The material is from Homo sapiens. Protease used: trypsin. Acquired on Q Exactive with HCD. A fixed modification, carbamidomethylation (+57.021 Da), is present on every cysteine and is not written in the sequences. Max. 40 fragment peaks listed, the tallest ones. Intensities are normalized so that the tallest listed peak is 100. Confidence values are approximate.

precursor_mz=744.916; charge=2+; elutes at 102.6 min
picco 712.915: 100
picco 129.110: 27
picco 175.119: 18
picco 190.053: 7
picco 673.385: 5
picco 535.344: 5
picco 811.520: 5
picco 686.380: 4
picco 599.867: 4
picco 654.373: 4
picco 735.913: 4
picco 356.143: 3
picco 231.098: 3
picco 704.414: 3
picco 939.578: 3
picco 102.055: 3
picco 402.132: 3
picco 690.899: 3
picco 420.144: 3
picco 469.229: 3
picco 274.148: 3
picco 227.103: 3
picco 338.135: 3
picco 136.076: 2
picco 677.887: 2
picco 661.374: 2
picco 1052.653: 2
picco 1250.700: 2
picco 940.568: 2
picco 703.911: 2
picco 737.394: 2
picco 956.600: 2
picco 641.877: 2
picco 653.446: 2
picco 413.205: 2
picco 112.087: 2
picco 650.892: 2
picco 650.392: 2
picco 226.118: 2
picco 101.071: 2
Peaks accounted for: 712.915 = p-CH4SO^2+, 175.119 = y1, 190.053 = b1, 535.344 = y9^2+, 811.520 = y7-NH3, 599.867 = y10^2+, 735.913 = p-H2O^2+, 356.143 = b3-CH4SO, 939.578 = y8-NH3, 102.055 = imm. E, 402.132 = b3-H2O, 420.144 = b3, 469.229 = b4-CH4SO, 227.103 = b2-CH4SO, 1052.653 = y9-NH3, 956.600 = y8, 641.877 = y11-NH3^2+, 653.446 = y5-NH3, 112.087 = imm. R-NH3, 650.892 = y11^2+ isotope, 650.392 = y11^2+, 101.071 = imm. Q
Interpretation: [+42.0106]-M[+15.9949]TELQSALLLRR
Match confidence: toss-up
Measured neutral mass: 1487.817 Da